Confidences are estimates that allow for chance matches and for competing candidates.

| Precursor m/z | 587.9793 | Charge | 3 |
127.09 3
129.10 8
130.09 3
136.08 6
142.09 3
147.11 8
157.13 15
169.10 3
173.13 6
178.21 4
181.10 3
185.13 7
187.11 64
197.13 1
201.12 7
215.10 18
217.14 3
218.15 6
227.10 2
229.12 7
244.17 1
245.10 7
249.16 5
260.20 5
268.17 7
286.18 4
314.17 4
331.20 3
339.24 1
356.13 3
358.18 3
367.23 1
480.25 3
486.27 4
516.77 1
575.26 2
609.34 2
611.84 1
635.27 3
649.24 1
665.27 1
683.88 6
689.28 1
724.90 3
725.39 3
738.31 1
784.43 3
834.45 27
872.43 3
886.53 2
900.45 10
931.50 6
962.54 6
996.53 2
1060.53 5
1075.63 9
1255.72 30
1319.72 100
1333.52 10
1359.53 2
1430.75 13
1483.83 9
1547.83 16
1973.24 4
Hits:
1. DVVEPM(ox)LKPQWYIK [very high, 99%]
Modified residues: oxidation on M6
Monoisotopic mass: 1760.9171 Da
Precursor mass error: -0.6 ppm
Matched intensity: 72%
Measured neutral mass: 1760.916 Da
Order taken from the database: D1-V2, P9-Q10, W11-Y12
Fragment ions:
127.09 3 (?)
129.10 8 (y1-H2O)
130.09 3 (y1-NH3)
136.08 6 (imm(Y))
142.09 3 (?)
147.11 8 (y1)
157.13 15 (?)
169.10 3 (?)
173.13 6 (?)
178.21 4 (?)
181.10 3 (?)
185.13 7 (?)
187.11 64 (a2)
197.13 1 (?)
201.12 7 (int. VE-CO)
215.10 18 (b2)
217.14 3 (?)
218.15 6 (?)
227.10 2 (int. EP)
229.12 7 (int. VE)
244.17 1 (?)
245.10 7 (int. PM(ox))
249.16 5 (?)
260.20 5 (y2)
268.17 7 (?)
286.18 4 (a3)
314.17 4 (b3)
331.20 3 (?)
339.24 1 (int. LKP)
356.13 3 (?)
358.18 3 (int. PM(ox)L)
367.23 1 (?)
480.25 3 (?)
486.27 4 (int. PM(ox)LK)
516.77 1 (?)
575.26 2 (int. PQWY)
609.34 2 (y4)
611.84 1 (y9++)
635.27 3 (?)
649.24 1 (?)
665.27 1 (?)
683.88 6 (?)
689.28 1 (?)
724.90 3 (?)
725.39 3 (?)
738.31 1 (?)
784.43 3 (?)
834.45 27 (y6)
872.43 3 (?)
886.53 2 (?)
900.45 10 (?)
931.50 6 (?)
962.54 6 (y7)
996.53 2 (?)
1060.53 5 (?)
1075.63 9 (y8)
1255.72 30 (y10-CH4SO)
1319.72 100 (y10)
1333.52 10 (?)
1359.53 2 (?)
1430.75 13 (y11-H2O)
1483.83 9 (y12-CH4SO)
1547.83 16 (y12)
1973.24 4 (?)

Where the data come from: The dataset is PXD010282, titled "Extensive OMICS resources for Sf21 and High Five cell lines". The study covers Spodoptera frugiperda and Trichoplusia ni. Sample conditions: strain: High Five; material: cells; extract: tryptic peptides, high pH reversed-phase prefractionated; method: MaxQuant Andromeda peak list, HCD FTMS. The digest was prepared with trypsin. Charge deconvolution was applied to those fragments whose charge was readable.